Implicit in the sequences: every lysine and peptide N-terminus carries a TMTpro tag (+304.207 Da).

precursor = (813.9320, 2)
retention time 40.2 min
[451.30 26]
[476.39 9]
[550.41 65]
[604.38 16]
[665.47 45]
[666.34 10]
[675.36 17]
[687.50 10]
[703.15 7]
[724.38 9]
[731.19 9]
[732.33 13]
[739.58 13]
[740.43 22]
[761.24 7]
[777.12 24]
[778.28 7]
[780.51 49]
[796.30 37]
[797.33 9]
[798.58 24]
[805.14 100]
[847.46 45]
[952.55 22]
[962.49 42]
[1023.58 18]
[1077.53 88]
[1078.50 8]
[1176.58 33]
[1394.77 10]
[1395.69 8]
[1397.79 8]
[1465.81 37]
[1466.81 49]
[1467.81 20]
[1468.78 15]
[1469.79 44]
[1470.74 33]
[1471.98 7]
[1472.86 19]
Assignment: GNQAGDDDVK (99%)
Modifications: only the fixed ones
Molecular formula: C55[13C]14H113N15[15N]4O25
Precursor mass error: -0.7 ppm
Explained intensity: 59%
Bond coverage: 8 of 9
Order not shown by the fragments: G1-N2
Marked peaks: {"y(1)": 451.30, "y(2)": 550.41, "y(3)": 665.47, "y(4)": 780.51, "y(6)": 952.55, "y(7)": 1023.58, "b(2)": 476.39, "b(3)": 604.38, "b(4)": 675.36, "b(5)": 732.33, "b(6)": 847.46, "b(7)": 962.49, "b(8)": 1077.53, "b(9)": 1176.58, "prec-H2O^2+": 805.14, "y(3) isotope": 666.34, "b(8) isotope": 1078.50}

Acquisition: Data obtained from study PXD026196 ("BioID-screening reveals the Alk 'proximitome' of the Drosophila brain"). organism=Drosophila melanogaster. Experimental condition: material: larval brain; extract: streptavidin pull-down of biotinylated proteins. enzyme=trypsin. The instrument was Orbitrap Fusion Lumos, and the fragmentation method was CID. Fragment m/z values are accurate only to about 0.5.